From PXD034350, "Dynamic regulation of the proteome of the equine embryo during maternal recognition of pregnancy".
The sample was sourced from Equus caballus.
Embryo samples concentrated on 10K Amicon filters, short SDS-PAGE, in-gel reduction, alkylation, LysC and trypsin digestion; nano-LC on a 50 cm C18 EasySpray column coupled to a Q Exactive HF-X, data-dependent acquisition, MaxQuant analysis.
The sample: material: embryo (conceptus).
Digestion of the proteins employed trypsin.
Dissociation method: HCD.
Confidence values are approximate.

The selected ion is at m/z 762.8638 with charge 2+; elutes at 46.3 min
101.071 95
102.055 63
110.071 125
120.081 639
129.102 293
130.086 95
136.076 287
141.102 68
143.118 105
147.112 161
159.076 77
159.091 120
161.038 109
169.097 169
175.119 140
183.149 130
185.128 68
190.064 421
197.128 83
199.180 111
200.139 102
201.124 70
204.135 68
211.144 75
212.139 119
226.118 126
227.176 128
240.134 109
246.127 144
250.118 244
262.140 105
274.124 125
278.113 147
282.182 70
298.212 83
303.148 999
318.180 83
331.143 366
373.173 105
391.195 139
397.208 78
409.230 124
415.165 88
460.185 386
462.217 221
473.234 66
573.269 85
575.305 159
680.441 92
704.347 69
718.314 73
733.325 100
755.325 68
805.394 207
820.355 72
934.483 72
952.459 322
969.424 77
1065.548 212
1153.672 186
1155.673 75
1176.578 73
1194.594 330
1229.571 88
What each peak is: 102.06 -> Imm-E, 120.08 -> Imm-F, 129.10 -> y1-H2O, 130.09 -> y1-NH3, 147.11 -> y1, 185.13 -> internal LA, 190.06 -> a1, 262.14 -> y2, 303.15 -> a2, 331.14 -> b2, 373.17 -> y3-H2O, 460.19 -> b3, 462.22 -> y4, 573.27 -> b4, 575.31 -> y5, 704.35 -> y6, 805.39 -> y7, 952.46 -> y8, 1065.55 -> y9, 1176.58 -> y10-H2O, 1194.59 -> y10
Proposed sequence: (cam)-C(cam)LELFTELAEDK, likely, 65%